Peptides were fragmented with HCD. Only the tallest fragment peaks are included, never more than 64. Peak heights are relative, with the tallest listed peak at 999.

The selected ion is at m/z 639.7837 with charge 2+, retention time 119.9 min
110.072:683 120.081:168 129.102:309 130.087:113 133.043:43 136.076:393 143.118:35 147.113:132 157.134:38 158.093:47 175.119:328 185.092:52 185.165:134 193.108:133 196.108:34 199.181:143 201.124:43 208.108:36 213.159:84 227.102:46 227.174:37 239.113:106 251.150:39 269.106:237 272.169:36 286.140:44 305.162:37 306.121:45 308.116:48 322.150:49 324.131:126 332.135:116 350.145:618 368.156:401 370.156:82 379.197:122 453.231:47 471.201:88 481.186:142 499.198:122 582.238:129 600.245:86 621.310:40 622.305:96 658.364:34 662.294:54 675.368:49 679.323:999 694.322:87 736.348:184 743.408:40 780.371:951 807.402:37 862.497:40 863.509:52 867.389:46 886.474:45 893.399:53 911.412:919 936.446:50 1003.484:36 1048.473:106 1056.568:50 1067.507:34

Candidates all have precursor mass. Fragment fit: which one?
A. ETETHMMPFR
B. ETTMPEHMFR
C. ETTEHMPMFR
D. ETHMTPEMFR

The answer is D, ETHMTPEMFR. b and y ions matched in the spectrum: 2 for A, 3 for B, 3 for C and 9 for D.

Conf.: secure
Ion assignments:
mz,ion
175.119,y1
453.231,y3
679.323,y5
780.371,y6
911.412,y7
1048.473,y8
368.156,b3
499.198,b4
600.245,b5
158.093,y1-NH3
305.162,y2-NH3
662.294,y5-NH3
893.399,y7-H2O
350.145,b3-H2O
481.186,b4-H2O
582.238,b5-H2O
471.201,a4
227.102,PE internal
239.113,TH internal
269.106,HM internal
370.156,THM internal
110.072,Imm-H
120.081,Imm-F